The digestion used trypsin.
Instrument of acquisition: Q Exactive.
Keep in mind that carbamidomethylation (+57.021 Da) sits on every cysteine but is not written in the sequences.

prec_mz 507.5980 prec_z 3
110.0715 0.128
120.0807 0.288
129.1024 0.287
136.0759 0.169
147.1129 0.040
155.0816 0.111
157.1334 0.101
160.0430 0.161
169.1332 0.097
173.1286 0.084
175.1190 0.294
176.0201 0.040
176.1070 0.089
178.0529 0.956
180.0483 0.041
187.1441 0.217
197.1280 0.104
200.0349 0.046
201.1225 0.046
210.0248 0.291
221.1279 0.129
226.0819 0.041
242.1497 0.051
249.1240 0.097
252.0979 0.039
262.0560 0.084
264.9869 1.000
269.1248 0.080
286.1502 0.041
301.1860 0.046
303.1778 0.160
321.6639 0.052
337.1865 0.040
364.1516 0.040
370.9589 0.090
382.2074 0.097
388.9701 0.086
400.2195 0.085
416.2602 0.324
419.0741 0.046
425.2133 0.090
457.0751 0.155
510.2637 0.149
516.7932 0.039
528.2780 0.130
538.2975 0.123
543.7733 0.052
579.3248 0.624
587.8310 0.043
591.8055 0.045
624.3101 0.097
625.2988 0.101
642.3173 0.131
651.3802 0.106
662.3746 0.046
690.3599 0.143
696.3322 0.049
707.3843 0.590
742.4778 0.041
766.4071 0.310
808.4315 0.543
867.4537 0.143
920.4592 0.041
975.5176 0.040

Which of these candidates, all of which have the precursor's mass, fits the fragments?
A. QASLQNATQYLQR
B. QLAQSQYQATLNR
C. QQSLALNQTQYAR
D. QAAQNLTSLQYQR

A: QASLQNATQYLQR.

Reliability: secure
Peak labels: 175.1190 (y1 +R), 303.1778 (y2 +Q), 416.2602 (y3 +L), 579.3248 (y4 +Y), 707.3843 (y5 +Q), 808.4315 (y6 +T), 400.2195 (b4), 528.2780 (b5 +Q), 642.3173 (b6 +N), 286.1502 (y2-NH3), 690.3599 (y5-NH3), 269.1248 (b3-H2O), 382.2074 (b4-H2O), 510.2637 (b5-H2O), 624.3101 (b6-H2O), 625.2988 (b6-NH3), 696.3322 (b7-NH3), 136.0759 (immonium Y)